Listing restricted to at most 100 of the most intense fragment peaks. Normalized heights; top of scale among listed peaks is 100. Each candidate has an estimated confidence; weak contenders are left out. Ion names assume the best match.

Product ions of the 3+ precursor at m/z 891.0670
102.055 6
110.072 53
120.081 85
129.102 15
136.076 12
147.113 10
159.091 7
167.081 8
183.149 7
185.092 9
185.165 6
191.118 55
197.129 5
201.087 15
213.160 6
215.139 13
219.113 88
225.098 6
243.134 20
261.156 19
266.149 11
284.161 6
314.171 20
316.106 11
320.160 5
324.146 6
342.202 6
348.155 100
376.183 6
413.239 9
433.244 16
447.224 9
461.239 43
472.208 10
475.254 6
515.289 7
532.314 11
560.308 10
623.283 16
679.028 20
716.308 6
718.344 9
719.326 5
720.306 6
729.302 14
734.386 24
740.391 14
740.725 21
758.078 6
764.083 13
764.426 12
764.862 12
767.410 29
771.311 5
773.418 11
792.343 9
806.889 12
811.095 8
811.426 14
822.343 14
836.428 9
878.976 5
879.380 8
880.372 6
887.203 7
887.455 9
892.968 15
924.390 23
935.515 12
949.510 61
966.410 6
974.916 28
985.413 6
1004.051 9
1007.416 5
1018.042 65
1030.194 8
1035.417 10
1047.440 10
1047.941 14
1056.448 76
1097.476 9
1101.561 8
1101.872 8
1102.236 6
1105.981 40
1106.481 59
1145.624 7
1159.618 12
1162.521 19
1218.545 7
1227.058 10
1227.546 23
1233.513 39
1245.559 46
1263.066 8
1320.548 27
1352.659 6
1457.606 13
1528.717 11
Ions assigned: 316.106 is y2; 472.208 is y3; 718.344 is y5; 1007.416 is y7; 1233.513 is y9; 1320.548 is y10; 1457.606 is y11; 729.302 is y11^2; 822.343 is y12^2; 924.390 is y14^2; 974.916 is y15^2; 1056.448 is y16^2; 1105.981 is y17^2; 1162.521 is y18^2; 219.113 is b2; 348.155 is b3; 461.239 is b4; 560.308 is b5; 720.306 is y11-18^2; 1047.440 is y16-18^2; 1047.941 is y16-17^2; 1097.476 is y17-17^2; 191.118 is a2; 320.160 is a3; 433.244 is a4; 532.314 is a5; 167.081 is internal-SP-18; 185.092 is internal-SP; 185.165 is internal-LV-28; 201.087 is internal-AE; 213.160 is internal-LV; 215.139 is internal-EL-28; 225.098 is internal-HS; 243.134 is internal-EL; 314.171 is internal-AEL; 324.146 is internal-WH; 342.202 is internal-ELV; 413.239 is internal-AELV; 102.055 is immonium E; 110.072 is immonium H; 120.081 is immonium F; 136.076 is immonium Y; 159.091 is immonium W; 1106.481 is y17^2 iso1
Top hit: FAELVYTGFWHSPEC[Carbamidomethyl]EFVRHC[Carbamidomethyl] [99%]
PTMs: carbamidomethylation on C15 and carbamidomethylation on C21
Formula: C123H167N31O33S2
Precursor error: +0.3 ppm
Bond coverage: 14 of 20
Protein match: Argininosuccinate synthase (ASS1, P00966)
Position in protein: 317-337
Observed mass: 2670.179 Da
Residues whose order the peaks leave open: F1-A2, G8-F9, P13-E14, C15-E16, F17-V18, H20-C21

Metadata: Sample organism: Homo sapiens. Sample details: method: Q Exactive, LC-MS/MS. Fragmentation | HCD.